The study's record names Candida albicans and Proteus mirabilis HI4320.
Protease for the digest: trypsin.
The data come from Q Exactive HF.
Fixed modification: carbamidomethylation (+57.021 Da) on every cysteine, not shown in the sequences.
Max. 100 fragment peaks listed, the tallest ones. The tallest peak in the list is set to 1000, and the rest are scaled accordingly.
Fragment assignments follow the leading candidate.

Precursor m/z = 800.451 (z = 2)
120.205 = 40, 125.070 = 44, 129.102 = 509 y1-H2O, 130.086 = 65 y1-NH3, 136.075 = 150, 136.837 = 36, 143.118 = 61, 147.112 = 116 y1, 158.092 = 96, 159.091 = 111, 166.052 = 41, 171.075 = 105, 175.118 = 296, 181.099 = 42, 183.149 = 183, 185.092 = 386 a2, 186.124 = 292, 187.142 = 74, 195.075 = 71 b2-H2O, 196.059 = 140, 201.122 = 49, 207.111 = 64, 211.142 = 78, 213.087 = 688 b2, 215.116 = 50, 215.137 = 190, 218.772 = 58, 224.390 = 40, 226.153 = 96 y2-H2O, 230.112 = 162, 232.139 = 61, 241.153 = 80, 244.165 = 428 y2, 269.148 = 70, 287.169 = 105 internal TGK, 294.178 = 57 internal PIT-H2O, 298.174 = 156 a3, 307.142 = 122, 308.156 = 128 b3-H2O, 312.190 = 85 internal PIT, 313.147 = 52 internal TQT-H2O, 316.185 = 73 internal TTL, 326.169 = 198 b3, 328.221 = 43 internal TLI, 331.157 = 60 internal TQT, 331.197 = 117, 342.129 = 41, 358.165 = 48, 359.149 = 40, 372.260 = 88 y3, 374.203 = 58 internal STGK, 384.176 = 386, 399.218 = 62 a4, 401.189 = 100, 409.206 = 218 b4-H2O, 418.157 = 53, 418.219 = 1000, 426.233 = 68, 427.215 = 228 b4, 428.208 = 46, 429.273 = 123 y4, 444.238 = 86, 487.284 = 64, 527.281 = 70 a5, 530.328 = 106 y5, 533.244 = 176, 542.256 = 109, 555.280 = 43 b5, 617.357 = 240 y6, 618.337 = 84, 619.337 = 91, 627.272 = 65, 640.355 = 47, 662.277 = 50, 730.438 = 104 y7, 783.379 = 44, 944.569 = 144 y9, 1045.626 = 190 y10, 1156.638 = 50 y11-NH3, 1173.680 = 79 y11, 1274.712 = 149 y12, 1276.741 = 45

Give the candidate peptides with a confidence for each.
DPITQTTLISTGKPK - 0.99

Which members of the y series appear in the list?
y1, y2, y3, y4, y5, y6, y7, y9, y10, y11 and y12.